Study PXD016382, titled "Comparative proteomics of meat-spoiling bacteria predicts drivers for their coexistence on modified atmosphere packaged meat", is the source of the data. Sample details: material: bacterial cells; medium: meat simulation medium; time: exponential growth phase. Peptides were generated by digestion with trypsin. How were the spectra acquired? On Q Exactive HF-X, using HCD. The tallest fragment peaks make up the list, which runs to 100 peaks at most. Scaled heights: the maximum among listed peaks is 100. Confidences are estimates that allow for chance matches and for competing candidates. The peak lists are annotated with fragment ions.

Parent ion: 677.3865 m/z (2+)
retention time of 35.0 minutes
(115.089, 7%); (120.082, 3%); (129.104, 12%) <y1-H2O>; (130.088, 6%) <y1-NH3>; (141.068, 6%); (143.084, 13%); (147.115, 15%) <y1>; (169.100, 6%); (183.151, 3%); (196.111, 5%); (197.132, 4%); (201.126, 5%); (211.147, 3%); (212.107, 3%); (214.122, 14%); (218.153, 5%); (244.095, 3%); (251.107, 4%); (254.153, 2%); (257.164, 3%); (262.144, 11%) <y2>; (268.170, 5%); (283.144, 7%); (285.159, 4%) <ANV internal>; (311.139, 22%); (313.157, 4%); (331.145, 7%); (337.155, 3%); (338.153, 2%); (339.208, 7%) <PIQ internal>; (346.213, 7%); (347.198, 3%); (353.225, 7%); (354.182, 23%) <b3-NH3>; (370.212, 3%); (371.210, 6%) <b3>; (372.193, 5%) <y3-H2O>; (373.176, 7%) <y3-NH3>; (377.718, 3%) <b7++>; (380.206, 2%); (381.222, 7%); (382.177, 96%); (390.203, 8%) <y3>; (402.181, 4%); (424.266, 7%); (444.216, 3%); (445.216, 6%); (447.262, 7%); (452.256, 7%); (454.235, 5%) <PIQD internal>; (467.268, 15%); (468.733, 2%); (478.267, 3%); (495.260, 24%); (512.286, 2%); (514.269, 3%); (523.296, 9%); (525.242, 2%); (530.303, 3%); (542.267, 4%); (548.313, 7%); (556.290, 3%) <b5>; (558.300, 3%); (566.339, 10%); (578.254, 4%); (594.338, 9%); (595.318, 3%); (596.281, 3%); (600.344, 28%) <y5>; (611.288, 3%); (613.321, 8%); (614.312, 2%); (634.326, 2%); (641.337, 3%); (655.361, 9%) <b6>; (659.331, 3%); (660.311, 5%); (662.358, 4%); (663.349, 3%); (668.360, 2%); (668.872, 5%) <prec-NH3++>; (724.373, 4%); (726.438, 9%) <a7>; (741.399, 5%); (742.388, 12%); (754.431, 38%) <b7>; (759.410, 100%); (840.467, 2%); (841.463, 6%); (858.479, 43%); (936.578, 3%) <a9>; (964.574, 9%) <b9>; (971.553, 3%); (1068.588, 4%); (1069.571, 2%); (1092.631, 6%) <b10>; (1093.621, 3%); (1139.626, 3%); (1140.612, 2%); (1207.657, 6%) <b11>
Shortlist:
#1 RVDANVVPIQDK: confident
Modifications: none | Formula: C58H100N18O19 | Precursor mass error: +12.7 ppm | Bond coverage: 7 of 11 | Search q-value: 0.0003 | From protein: histidine kinase (BTBSAS_70073, A0A1D2LG12) | Position in protein: 332-343 | Protein's organism: Brochothrix thermosphacta | Measured neutral mass: 1352.758 Da